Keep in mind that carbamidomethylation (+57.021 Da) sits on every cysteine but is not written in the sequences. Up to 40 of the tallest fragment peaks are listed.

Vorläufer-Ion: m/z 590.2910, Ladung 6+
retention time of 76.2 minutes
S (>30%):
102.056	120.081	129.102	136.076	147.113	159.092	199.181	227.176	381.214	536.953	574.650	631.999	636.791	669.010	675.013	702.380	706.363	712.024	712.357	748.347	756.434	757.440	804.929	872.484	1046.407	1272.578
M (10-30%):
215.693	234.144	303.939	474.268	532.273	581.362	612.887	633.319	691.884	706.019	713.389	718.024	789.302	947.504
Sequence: LLEQWEKDDDIEEGDLPEHKRPSAPIDFSK, very likely
PTMs: none
Precursor mass error: -2.4 ppm
Explained intensity: 59%
Bonds covered: 11 of 29
Protein: LRP chaperone MESD (Mesd, Q9ERE7)
Residues: 57-86
Organism: Mus musculus
Explained peaks: imm E = 102.056, imm F = 120.081, y1-H2O = 129.102, y1 = 147.113, imm W = 159.092, a2 = 199.181, b2 = 227.176, y2 = 234.144, y3 = 381.214, y14+++ = 536.953, y15+++ = 574.650, y17+++ = 631.999, b10++ = 636.791, y18+++ = 675.013, y12++ = 691.884, y19+++ = 718.024, y14++ = 804.929, y17++ = 947.504, b10 = 1272.578

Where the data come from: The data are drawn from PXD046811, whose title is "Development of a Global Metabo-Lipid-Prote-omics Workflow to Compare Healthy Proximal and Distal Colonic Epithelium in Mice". The sample is from Mus musculus. The enzyme used for digestion was trypsin. Measured on Q Exactive HF-X (HCD).